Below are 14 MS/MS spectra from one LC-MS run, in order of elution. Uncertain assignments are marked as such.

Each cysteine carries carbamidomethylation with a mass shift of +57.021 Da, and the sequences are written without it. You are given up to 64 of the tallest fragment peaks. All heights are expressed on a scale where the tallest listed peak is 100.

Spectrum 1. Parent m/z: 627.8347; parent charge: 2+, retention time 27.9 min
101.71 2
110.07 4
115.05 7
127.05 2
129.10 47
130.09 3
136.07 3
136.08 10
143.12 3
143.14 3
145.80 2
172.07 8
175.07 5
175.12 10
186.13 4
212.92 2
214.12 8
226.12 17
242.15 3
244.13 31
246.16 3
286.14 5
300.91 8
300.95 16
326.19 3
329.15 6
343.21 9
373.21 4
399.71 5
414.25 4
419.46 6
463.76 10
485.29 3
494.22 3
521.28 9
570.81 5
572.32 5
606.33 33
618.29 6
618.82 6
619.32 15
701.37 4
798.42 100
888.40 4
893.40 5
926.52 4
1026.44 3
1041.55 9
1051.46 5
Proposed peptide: [+43.0058]-AVDKPESAAPAR
Reliability: 0.85
Alternatives: none in contention
PTMs: carbamylation on the N-terminus | Molecular formula: C52H87N17O19 | Calculated mass: 1253.6364 Da | Error: +14.7 ppm | Backbone bonds with an ion: 10 of 11 | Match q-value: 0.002
Peaks accounted for: b1 115.05 | y1 175.12 | a2 186.13 | b2 214.12 | internal DK 244.13 | y2 246.16 | y3-NH3 326.19 | b3 329.15 | y8++ 399.71 | y4 414.25 | y9++ 463.76 | y5 485.29 | y10++ 521.28 | y11++ 570.81 | y6 572.32 | p-NH3++ 619.32 | y7 701.37 | y8 798.42 | y9 926.52 | y10 1041.55

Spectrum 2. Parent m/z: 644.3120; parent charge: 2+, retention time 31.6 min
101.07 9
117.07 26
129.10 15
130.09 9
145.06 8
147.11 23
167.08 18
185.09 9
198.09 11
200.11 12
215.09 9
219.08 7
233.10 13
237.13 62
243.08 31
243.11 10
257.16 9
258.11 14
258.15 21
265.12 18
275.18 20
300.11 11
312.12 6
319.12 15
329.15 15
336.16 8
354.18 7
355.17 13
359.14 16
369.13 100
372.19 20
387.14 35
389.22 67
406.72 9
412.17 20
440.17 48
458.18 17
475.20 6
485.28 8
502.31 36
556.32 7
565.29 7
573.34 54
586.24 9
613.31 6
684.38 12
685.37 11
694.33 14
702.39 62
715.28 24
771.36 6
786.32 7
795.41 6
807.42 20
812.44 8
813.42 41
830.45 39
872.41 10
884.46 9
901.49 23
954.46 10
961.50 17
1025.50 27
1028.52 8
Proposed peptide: [-18.0106]-EMGSAQEALNQK
Reliability: 0.75
Alternatives: none in contention
Peaks accounted for: Imm-Q 101.07 | internal GS-CO 117.07 | y1-H2O 129.10 | y1-NH3 130.09 | internal GS 145.06 | y1 147.11 | internal AQ 200.11 | a2 215.09 | b2 243.08 | internal NQ 243.11 | y2-H2O 257.16 | internal QE 258.11 | y2-NH3 258.15 | y2 275.18 | b3 300.11 | internal AQE 329.15 | a4 359.14 | b4-H2O 369.13 | y3-NH3 372.19 | b4 387.14 | y3 389.22 | y7-H2O++ 406.72 | b5-H2O 440.17 | b5 458.18 | y4-NH3 485.28 | y4 502.31 | y5-NH3 556.32 | y5 573.34 | b6 586.24 | y6-H2O 684.38 | y6-NH3 685.37 | y6 702.39 | b7 715.28 | b8 786.32 | y7-H2O 812.44 | y7-NH3 813.42 | y7 830.45 | y8-NH3 884.46 | y8 901.49 | y10-NH3 1028.52

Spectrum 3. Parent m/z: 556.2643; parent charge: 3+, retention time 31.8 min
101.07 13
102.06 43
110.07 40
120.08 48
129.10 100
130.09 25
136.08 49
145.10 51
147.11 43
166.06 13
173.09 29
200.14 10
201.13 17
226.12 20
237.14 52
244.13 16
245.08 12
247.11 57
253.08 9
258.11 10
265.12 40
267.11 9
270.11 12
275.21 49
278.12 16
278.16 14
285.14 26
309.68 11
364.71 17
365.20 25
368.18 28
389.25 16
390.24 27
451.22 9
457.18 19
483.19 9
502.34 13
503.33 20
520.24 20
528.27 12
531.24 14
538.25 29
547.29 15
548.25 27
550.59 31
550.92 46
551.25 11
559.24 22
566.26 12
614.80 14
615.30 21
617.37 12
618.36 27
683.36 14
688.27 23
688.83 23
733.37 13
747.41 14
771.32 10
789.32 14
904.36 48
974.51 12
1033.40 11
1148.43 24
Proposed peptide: no reliable match

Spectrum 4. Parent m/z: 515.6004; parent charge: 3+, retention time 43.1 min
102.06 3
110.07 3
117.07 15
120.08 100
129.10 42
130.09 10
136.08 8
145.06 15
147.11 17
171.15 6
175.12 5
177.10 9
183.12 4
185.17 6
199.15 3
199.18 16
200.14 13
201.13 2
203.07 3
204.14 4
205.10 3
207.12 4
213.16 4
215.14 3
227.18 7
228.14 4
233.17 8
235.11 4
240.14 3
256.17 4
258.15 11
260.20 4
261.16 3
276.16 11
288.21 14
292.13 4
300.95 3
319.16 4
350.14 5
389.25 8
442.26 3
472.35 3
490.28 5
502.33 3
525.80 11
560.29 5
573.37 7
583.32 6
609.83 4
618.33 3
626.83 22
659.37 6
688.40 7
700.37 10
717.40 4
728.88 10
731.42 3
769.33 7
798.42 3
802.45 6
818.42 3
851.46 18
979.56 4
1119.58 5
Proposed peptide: SGFSDAKYDALLEK with an M+1 precursor
Reliability: 0.99
Alternatives: none in contention
PTMs: none | Molecular formula: C69H106N16O24 | Calculated mass: 1542.7566 Da | Backbone bonds with an ion: 13 of 13 | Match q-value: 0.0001
Peaks accounted for: Imm-E 102.06 | a2 117.07 | Imm-F 120.08 | y1-H2O 129.10 | y1-NH3 130.09 | Imm-Y 136.08 | b2 145.06 | y1 147.11 | internal GF-CO 177.10 | internal LL-CO 199.18 | internal AK 200.14 | internal SD 203.07 | internal GF 205.10 | internal FS-CO 207.12 | internal LL 227.18 | internal FS 235.11 | y2-H2O 258.15 | y2 276.16 | b3 292.13 | internal FSD 350.14 | y3 389.25 | y8++ 490.28 | y4 502.33 | y9++ 525.80 | y5 573.37 | y10++ 583.32 | y11++ 626.83 | y6 688.40 | y12++ 700.37 | y13++ 728.88 | y7 851.46 | y8 979.56

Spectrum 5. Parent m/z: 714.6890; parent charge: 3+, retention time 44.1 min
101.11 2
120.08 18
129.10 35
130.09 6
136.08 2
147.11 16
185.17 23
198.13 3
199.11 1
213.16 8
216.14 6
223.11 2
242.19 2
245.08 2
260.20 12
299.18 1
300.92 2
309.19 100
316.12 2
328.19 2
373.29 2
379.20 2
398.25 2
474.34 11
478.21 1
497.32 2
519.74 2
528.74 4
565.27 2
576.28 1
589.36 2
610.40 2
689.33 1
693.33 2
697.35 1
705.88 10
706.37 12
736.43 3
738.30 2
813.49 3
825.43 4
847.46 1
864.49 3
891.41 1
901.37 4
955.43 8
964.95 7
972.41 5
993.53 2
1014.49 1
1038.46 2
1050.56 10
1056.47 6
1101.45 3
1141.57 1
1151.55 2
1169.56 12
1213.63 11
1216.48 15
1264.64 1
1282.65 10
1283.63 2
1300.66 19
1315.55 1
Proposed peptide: LVFENLRDSYNTANEEAR with an M+1 precursor
Reliability: 0.60
Alternatives: none in contention
Peaks accounted for: Imm-F 120.08 | Imm-Y 136.08 | a2 185.17 | b2 213.16 | y6 689.33 | y15++ 891.41 | y16++ 964.95 | y17++ 1014.49

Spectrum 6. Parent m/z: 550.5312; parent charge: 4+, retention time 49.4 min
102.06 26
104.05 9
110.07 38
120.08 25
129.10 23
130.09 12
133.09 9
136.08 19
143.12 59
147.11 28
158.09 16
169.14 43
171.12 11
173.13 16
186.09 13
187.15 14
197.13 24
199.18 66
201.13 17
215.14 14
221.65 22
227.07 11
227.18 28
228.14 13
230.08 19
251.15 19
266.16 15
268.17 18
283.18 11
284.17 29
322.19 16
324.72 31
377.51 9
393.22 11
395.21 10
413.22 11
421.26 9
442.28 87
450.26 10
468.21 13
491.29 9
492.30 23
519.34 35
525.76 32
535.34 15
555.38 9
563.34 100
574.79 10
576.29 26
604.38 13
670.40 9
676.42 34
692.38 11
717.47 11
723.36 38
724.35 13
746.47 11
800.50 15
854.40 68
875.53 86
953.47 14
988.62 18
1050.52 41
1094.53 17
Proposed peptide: GLLHAAIEDNNPVMFYEHK with an M+1 precursor
Reliability: 0.98
Alternatives: none in contention
PTMs: none | Molecular formula: C99H148N26O29S | Calculated mass: 2197.0626 Da | Backbone bonds with an ion: 13 of 18 | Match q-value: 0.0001
Peaks accounted for: Imm-E 102.06 | Imm-M 104.05 | Imm-H 110.07 | Imm-F 120.08 | y1-H2O 129.10 | y1-NH3 130.09 | Imm-Y 136.08 | a2 143.12 | y1 147.11 | internal PV-CO 169.14 | b2 171.12 | internal PV 197.13 | internal LL-CO 199.18 | internal LL 227.18 | internal DN 230.08 | internal LH 251.15 | y2-H2O 266.16 | y2 284.17 | internal LHA 322.19 | y3-H2O 395.21 | y3 413.22 | b4 421.26 | b5 492.30 | y8++ 525.76 | a6 535.34 | b6 563.34 | b11++ 574.79 | y4 576.29 | b7 676.42 | y5 723.36 | y6 854.40 | y7 953.47 | y8 1050.52

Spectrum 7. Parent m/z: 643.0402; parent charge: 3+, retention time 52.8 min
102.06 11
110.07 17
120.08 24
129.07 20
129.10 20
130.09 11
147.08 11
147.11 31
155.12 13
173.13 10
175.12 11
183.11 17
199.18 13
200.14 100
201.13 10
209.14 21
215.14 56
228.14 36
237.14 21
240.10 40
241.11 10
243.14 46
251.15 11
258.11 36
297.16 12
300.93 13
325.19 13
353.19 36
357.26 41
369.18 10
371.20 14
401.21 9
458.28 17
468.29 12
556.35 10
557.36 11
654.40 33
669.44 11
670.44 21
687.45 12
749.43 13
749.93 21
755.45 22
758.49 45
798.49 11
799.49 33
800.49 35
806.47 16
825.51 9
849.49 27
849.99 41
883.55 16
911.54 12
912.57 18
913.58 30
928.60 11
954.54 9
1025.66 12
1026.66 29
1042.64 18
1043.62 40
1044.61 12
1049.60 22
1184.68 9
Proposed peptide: NLSLAELSDVKTPVPSVR with an M+2 precursor
Reliability: 0.90
Alternatives: none in contention
PTMs: none | Molecular formula: C84H145N23O28 | Calculated mass: 1924.0629 Da | Backbone bonds with an ion: 8 of 17 | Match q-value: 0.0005
Peaks accounted for: Imm-E 102.06 | y1 175.12 | a2 200.14 | b2 228.14 | b3-H2O 297.16 | internal SLAE 401.21 | y4 458.28 | y6 654.40 | y14++ 749.43 | y14++ M+1 749.93 | y7 755.45 | y16++ 849.49 | y16++ M+1 849.99 | y8 883.55 | y11 1184.68

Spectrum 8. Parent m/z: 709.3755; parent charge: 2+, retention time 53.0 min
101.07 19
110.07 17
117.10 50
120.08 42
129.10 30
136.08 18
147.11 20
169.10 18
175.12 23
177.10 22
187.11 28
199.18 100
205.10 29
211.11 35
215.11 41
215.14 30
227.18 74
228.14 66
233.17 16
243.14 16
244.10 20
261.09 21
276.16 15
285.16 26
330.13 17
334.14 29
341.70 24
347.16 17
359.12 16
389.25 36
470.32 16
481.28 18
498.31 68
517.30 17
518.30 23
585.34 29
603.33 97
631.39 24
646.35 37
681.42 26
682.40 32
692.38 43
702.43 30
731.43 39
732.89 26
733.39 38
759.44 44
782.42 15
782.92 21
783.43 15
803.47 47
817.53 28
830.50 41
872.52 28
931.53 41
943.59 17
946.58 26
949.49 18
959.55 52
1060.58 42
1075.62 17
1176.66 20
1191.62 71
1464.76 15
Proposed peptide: VDDQSLLEQLEK with an M+1 precursor
Reliability: 0.90
Alternatives: none in contention
PTMs: none | Molecular formula: C60H101N15O24 | Calculated mass: 1415.7144 Da | Backbone bonds with an ion: 9 of 11 | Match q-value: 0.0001
Peaks accounted for: Imm-Q 101.07 | y1-H2O 129.10 | y1 147.11 | a2 187.11 | b2 215.11 | y2 276.16 | b3 330.13 | y4 517.30 | y4 M+1 518.30 | y5 646.35 | y6 759.44 | y7 872.52 | y8 959.55

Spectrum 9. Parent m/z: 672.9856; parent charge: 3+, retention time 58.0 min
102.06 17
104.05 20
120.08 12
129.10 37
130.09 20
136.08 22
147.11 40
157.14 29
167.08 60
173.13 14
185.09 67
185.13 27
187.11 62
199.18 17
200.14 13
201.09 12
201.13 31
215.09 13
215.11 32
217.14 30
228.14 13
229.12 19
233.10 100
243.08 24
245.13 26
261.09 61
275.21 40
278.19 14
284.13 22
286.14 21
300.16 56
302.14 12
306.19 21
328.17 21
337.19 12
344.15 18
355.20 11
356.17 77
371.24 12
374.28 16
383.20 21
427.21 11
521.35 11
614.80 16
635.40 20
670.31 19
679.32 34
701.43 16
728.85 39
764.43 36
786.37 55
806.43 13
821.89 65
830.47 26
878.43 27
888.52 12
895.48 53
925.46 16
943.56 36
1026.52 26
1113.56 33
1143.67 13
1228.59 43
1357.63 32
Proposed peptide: EMLADVEDSMMENFVKK with an M+1 precursor
Reliability: 0.99
Alternatives: none in contention
PTMs: none | Molecular formula: C85H138N20O30S3 | Calculated mass: 2014.9050 Da | Backbone bonds with an ion: 15 of 16 | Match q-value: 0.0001
Peaks accounted for: a1 102.06 | Imm-M 104.05 | Imm-F 120.08 | y1-H2O 129.10 | y1-NH3 130.09 | y1 147.11 | internal LA-CO 157.14 | internal LA 185.13 | internal DV-CO 187.11 | internal VE-CO 201.13 | internal DV 215.11 | internal ML-CO 217.14 | internal VE 229.12 | a2 233.10 | b2-H2O 243.08 | internal ML 245.13 | b2 261.09 | y2 275.21 | internal ADV 286.14 | internal LAD 300.16 | internal DVE 344.15 | b3-H2O 356.17 | y3 374.28 | b4-H2O 427.21 | y4 521.35 | y10++ 614.80 | y5 635.40 | y11-H2O++ 670.31 | y11++ 679.32 | y12++ 728.85 | y6 764.43 | y13++ 786.37 | y14++ 821.89 | y15++ 878.43 | y7 895.48 | y8 1026.52 | y9 1113.56 | y10 1228.59 | y11 1357.63

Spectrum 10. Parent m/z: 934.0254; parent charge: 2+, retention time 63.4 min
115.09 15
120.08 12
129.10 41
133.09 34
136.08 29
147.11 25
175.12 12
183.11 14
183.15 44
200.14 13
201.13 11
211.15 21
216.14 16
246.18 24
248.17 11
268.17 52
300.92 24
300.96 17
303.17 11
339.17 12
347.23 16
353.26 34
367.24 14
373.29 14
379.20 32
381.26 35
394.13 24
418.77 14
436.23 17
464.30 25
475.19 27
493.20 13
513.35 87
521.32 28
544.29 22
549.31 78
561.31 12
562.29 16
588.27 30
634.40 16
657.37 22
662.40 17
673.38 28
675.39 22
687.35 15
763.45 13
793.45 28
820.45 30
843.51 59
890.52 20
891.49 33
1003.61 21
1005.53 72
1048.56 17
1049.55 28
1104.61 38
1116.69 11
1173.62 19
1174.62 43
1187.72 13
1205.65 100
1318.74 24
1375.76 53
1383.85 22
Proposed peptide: D[-18.0106]LAPLGITVNAFCPGIVK
Reliability: 0.85
Alternatives: none in contention
PTMs: dehydration on D1 | Molecular formula: C86H139N21O23S | Calculated mass: 1866.0073 Da | Error: +15.5 ppm | Backbone bonds with an ion: 13 of 17 | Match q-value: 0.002
Peaks accounted for: Imm-F 120.08 | y1-H2O 129.10 | y1 147.11 | a2 183.11 | internal PL-CO 183.15 | internal TV 201.13 | internal PL 211.15 | y2 246.18 | internal PLG 268.17 | internal PGIV 367.24 | b4 379.20 | internal PLGI 381.26 | y5 513.35 | a6 521.32 | y10-NH3++ 544.29 | b6 549.31 | a7 634.40 | b7 662.40 | y6 673.38 | b8 763.45 | y15++ 793.45 | y7 820.45 | y8 891.49 | y9 1005.53 | y10 1104.61 | y11 1205.65 | y12 1318.74 | y13 1375.76

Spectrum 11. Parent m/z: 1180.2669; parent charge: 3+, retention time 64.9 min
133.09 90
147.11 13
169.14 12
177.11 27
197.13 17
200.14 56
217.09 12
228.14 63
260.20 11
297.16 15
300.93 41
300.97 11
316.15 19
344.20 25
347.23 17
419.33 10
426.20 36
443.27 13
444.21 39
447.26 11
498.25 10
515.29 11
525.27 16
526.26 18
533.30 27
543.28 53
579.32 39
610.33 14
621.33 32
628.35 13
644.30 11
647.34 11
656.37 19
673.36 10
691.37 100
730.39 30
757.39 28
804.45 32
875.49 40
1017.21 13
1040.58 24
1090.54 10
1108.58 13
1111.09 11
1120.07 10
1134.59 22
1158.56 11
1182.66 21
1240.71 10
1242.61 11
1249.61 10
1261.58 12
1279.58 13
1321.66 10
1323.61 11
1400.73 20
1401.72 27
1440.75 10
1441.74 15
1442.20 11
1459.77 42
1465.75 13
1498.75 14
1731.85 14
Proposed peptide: NLSEVIADETQVPVFVANEPLDCVAIGTGESLK with an aluminium ion in place of three protons (+23.958 Da) (unlocalised)
Reliability: 0.40
Alternatives: none in contention
Peaks accounted for: y1 147.11 | internal VP-CO 169.14 | internal VP 197.13 | a2 200.14 | internal SE 217.09 | b2 228.14 | y2 260.20 | b3-H2O 297.16 | internal SEV 316.15 | internal PVF 344.20 | y3 347.23 | b4-H2O 426.20 | internal VPVF 443.27 | b4 444.21 | y5-H2O 515.29 | b5-H2O 525.27 | b5-NH3 526.26 | y5 533.30 | b5 543.28 | b6 656.37 | y7-H2O 673.36 | y7 691.37 | y14++ 730.39 | y8 804.45 | y9 875.49 | y21++ 1108.58 | y11 1134.59 | y12 1249.61 | b12 1323.61 | y14-H2O 1441.74 | y27++ 1442.20 | y14 1459.77 | y28++ 1498.75

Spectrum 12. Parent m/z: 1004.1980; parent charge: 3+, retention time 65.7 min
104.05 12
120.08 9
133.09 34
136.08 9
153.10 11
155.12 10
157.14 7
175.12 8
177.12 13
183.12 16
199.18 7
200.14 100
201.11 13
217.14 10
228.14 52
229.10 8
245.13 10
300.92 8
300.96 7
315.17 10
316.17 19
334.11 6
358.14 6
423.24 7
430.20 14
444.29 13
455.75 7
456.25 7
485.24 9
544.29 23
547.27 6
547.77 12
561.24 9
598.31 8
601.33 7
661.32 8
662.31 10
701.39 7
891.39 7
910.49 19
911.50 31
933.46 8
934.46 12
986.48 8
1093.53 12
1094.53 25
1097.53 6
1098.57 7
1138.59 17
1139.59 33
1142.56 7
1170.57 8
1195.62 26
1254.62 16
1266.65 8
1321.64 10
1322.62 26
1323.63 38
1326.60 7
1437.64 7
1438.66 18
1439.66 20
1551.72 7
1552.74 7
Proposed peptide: AYIDQIDGLLLAGGQDVAPSFYGAEPSLK with an M+2 precursor
Reliability: 0.60
Alternatives: none in contention
Peaks accounted for: Imm-F 120.08 | Imm-Y 136.08 | y4 444.29 | y11++ 598.31 | y7 701.39 | y10 1098.57 | y11 1195.62 | y12 1266.65

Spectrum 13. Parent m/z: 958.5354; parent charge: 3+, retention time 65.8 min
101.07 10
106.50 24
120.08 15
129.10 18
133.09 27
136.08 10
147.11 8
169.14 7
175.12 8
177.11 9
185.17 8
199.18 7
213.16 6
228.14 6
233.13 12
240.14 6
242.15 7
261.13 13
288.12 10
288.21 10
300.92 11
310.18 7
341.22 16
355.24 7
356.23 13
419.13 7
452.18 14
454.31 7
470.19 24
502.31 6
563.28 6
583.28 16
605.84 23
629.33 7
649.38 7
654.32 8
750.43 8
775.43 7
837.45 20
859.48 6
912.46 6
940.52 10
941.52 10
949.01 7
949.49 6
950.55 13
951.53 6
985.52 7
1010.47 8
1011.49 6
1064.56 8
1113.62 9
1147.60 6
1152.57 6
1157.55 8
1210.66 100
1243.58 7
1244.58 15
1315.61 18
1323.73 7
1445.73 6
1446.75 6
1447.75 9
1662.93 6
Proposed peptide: QKVPVGYLLTDSTFIPYLSTFQNIK with an M+1 precursor
Reliability: 0.90
Alternatives: none in contention
PTMs: none | Molecular formula: C136H210N30O38 | Calculated mass: 2871.5422 Da | Backbone bonds with an ion: 10 of 24 | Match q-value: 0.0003
Peaks accounted for: a1 101.07 | Imm-F 120.08 | y1-H2O 129.10 | Imm-Y 136.08 | y1 147.11 | b2-NH3 240.14 | b3 356.23 | y4 502.31 | y10++ 605.84 | y5 649.38 | y6 750.43 | b14++ 775.43 | y7 837.45 | y8 950.55 | y9 1113.62 | y10 1210.66 | b15 1662.93

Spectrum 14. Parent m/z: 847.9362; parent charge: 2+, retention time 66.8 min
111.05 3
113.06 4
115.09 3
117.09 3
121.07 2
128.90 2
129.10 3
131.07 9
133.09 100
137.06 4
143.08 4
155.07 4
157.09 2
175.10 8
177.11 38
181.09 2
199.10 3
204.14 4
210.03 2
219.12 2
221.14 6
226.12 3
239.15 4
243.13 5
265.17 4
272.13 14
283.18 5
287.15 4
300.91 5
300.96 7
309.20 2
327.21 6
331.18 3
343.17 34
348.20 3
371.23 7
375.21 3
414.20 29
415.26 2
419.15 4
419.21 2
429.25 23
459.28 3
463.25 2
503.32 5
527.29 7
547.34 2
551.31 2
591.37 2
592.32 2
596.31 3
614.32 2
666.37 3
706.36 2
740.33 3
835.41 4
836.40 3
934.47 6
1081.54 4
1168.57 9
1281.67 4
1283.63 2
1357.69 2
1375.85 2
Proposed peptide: [+43.0058]-VEAAISFVENYPQGK
Reliability: 0.90
Alternatives: none in contention
PTMs: carbamylation on the N-terminus | Molecular formula: C76H115N19O25 | Calculated mass: 1693.8312 Da | Error: +15.7 ppm | Backbone bonds with an ion: 12 of 14 | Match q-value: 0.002
Peaks accounted for: a1 115.09 | y1-H2O 129.10 | b1 143.08 | y2 204.14 | b2 272.13 | b3 343.17 | internal ISF 348.20 | b4 414.20 | y4 429.25 | b5 527.29 | y5 592.32 | b6-H2O 596.31 | b6 614.32 | y6 706.36 | y7 835.41 | y8 934.47 | y9 1081.54 | y10 1168.57 | y11 1281.67

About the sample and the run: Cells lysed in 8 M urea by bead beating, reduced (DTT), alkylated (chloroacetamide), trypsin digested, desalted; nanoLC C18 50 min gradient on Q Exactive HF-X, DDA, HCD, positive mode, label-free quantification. The sample: material: bacterial cells; medium: meat simulation medium; time: exponential growth phase. enzyme=trypsin. Mass spectrometer: Q Exactive HF-X. Fragmentation method: HCD.